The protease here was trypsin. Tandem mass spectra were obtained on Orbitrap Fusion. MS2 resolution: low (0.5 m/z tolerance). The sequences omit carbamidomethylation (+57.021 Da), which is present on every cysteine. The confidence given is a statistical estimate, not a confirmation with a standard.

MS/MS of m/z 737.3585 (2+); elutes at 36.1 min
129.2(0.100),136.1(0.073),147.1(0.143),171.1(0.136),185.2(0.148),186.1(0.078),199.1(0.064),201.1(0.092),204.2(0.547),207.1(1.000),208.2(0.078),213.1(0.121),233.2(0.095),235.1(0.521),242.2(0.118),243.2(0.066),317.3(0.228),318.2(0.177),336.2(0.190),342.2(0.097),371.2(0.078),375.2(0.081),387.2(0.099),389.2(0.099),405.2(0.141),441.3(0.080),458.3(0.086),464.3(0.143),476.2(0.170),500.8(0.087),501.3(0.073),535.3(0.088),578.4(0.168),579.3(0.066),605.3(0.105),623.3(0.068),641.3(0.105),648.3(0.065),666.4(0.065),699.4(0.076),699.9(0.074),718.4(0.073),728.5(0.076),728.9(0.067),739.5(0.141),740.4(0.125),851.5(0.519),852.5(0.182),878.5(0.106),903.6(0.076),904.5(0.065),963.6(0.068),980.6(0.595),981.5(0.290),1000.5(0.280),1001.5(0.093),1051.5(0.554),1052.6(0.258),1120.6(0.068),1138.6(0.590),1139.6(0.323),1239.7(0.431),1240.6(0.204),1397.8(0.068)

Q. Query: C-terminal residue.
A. It is lysine (K).

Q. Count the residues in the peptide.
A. It contains 13 residues.

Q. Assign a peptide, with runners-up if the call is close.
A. SFTSAELCNFIGK, 99%

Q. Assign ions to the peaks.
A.
129.2  y(1)-H2O
147.1  y(1)
204.2  y(2)
207.1  a(2)
235.1  b(2)
317.3  y(3)
336.2  b(3)
405.2  b(4)-H2O
464.3  y(4)
476.2  b(5)-H2O
578.4  y(5)
579.3  y(5) isotope
605.3  b(6)-H2O
623.3  b(6)
718.4  b(7)-H2O
728.5  precursor-H2O^2+
851.5  y(7)
852.5  y(7) isotope
878.5  b(8)-H2O
963.6  y(8)-NH3
980.6  y(8)
981.5  y(8) isotope
1051.5  y(9)
1052.6  y(9) isotope
1120.6  y(10)-H2O
1138.6  y(10)
1139.6  y(10) isotope
1239.7  y(11)
1240.6  y(11) isotope

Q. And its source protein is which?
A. Probable deoxyhypusine synthase 2 (Nmar_0928, A9A2B3), residues 154 to 166.

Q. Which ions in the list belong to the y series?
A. y1, y2, y3, y4, y5, y7, y8, y9, y10 and y11.

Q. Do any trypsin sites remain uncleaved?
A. No site was missed.

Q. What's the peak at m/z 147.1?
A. m/z: 147.1 | Ion: y(1) | Description: the last residue (K), charge 1+